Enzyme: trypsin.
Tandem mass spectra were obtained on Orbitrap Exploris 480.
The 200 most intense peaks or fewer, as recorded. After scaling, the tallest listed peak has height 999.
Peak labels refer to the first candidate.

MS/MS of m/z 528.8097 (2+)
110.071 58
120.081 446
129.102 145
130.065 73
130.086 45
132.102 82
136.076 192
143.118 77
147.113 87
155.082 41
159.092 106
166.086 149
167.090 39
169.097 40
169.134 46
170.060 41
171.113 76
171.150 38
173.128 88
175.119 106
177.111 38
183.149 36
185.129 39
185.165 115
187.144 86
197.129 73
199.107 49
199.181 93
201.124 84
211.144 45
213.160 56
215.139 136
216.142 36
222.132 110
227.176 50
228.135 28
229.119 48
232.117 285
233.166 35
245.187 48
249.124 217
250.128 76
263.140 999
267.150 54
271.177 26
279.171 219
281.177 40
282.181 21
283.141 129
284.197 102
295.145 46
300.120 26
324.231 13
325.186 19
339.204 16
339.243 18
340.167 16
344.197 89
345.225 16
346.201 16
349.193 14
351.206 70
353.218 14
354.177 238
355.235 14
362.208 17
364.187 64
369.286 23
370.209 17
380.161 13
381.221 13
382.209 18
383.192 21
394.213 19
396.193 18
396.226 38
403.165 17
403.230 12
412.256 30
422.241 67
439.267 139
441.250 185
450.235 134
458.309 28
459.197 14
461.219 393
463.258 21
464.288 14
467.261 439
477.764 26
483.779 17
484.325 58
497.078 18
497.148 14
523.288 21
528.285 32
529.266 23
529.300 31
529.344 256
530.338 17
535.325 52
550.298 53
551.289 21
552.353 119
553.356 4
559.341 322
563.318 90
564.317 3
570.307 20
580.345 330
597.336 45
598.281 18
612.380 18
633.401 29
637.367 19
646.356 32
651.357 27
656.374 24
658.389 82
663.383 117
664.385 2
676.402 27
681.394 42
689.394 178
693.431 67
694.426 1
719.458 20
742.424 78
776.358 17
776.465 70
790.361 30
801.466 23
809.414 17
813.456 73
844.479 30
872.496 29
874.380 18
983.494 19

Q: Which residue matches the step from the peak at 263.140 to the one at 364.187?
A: Taking the difference yields 101.047, in agreement with threonine (T), residue mass 101.048.

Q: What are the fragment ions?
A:
120.081  imm. F
166.086  y1
167.090  y1 iso1
183.149  a2
211.144  b2
263.140  y2
283.141  internal-PAN
354.177  internal-PANA
364.187  y3
370.209  internal-ANAL
396.226  b4
412.256  internal-NALL
439.267  a5
450.235  b5-NH3
467.261  b5
552.353  a6
553.356  a6 iso1
563.318  b6-NH3
564.317  b6-NH3 iso1
580.345  b6
676.402  b7-NH3
693.431  b7
776.465  b8-H2O

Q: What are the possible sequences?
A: IPANALLTPF [0.99]

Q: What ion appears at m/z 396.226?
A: m/z: 396.226 | Ion: b4 | Description: the first 4 residues (IPAN), charge 1+

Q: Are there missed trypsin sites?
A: No site was missed.

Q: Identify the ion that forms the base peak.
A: mz=263.140; ion=y2; description=the last 2 residues (PF), charge 1+